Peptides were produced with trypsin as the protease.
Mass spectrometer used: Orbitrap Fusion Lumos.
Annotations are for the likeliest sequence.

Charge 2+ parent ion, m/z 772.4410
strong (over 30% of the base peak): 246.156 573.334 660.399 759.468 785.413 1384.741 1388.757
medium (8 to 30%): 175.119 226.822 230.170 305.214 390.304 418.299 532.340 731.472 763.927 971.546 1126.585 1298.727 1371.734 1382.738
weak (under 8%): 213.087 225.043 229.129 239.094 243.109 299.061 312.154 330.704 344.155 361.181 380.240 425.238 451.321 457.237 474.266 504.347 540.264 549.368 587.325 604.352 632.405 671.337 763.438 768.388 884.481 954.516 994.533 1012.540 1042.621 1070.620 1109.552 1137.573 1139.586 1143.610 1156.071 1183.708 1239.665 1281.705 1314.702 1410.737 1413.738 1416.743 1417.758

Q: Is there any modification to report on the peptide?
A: Yes, as follows: a TMTpro tag on the N-terminus.

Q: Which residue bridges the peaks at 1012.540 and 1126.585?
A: Delta = 114.045; match: asparagine (N) (residue mass 114.043).

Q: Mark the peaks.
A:
175.12 → y1 +R
246.16 → y2 +A
361.18 → y3 +D
474.27 → y4 +I
573.33 → y5 +V
785.41 → y7 +PD
884.48 → y8 +V
1012.54 → y9 +Q
1126.59 → y10 +N
418.30 → b1 +[TMTpro]-L
532.34 → b2 +N
660.40 → b3 +Q
759.47 → b4 +V
971.55 → b6 +PD
1070.62 → b7 +V
1183.71 → b8 +I
1298.73 → b9 +D
229.13 → y2-NH3
344.16 → y3-NH3
457.24 → y4-NH3
671.34 → y6-NH3
768.39 → y7-NH3
994.53 → y9-H2O
1109.55 → y10-NH3
954.52 → b6-NH3
1281.71 → b9-NH3
390.30 → a1
504.35 → a2
632.41 → a3
731.47 → a4
1042.62 → a7
763.44 → p-H2O++
763.93 → p-NH3++
213.09 → internal-PD
243.11 → internal-NQ
312.15 → internal-VPD
425.24 → internal-PDVI
540.26 → internal-PDVID
305.21 → cleaved tag

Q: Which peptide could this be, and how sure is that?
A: [TMTpro]-LNQVPDVIDAR, 0.99

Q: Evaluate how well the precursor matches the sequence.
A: The calculated m/z is 772.4418, so the error is -1.0 ppm.

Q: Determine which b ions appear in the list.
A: b1, b2, b3, b4, b6, b7, b8 and b9.